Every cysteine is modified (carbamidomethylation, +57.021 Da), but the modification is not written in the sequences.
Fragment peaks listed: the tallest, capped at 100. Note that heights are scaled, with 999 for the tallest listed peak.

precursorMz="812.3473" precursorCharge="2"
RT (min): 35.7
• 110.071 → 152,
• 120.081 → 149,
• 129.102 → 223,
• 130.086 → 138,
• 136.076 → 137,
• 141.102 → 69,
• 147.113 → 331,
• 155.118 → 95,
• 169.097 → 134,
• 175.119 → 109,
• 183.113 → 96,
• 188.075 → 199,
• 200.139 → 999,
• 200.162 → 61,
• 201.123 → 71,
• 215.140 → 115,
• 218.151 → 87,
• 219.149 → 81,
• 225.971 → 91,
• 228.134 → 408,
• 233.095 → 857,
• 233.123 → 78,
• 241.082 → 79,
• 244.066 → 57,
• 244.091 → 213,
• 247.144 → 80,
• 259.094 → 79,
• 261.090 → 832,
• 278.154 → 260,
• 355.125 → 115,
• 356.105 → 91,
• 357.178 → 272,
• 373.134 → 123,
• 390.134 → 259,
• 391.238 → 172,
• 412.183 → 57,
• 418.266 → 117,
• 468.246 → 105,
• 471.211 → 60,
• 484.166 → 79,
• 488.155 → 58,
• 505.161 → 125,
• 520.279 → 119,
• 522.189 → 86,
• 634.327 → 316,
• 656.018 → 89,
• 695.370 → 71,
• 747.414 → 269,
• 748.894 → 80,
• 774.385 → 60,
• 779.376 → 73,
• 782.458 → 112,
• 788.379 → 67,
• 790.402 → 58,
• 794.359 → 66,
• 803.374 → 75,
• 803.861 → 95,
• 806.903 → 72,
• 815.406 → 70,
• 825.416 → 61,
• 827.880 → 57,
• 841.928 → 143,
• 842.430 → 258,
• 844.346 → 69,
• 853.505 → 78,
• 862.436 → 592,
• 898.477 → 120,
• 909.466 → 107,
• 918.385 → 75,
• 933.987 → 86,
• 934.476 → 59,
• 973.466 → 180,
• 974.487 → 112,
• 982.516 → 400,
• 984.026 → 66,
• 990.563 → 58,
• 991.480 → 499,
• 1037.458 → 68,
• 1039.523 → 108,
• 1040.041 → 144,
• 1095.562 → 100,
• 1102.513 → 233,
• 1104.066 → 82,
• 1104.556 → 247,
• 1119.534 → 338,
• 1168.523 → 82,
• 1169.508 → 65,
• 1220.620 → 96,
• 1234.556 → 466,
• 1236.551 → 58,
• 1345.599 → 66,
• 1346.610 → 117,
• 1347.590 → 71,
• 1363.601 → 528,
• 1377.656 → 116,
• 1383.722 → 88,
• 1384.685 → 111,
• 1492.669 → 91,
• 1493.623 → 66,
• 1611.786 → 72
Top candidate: MEEDQEDLNELMK (99%)
Mods: none
Formula: C65H106N16O28S2
Intensity explained: 56%
Backbone bonds with an ion: 11 of 12
Peak annotations:
internal LN-CO: 200.14
a2+: 233.10
b2+: 261.09
y7+: 862.44
y11+: 1363.60
y8+: 991.48
y10+: 1234.56
internal LN: 228.13
y9+: 1119.53
y1+: 147.11
y5+: 634.33
internal LNE: 357.18
y6+: 747.41
y2+: 278.15
b3+: 390.13
y9-NH3+: 1102.51
y1-H2O+: 129.10
internal DQ: 244.09
y8-H2O+: 973.47
y3+: 391.24
y1-NH3+: 130.09
b4+: 505.16
internal EDQ: 373.13
y4+: 520.28
internal EDQ-H2O: 355.13
internal EE: 259.09
internal EE-H2O: 241.08
y11-H2O+: 1345.60

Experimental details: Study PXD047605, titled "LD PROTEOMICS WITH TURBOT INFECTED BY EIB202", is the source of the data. The sample analysed here came from Scophthalmus maximus. The digestion used trypsin. Which instrument and fragmentation? Q Exactive HF and HCD.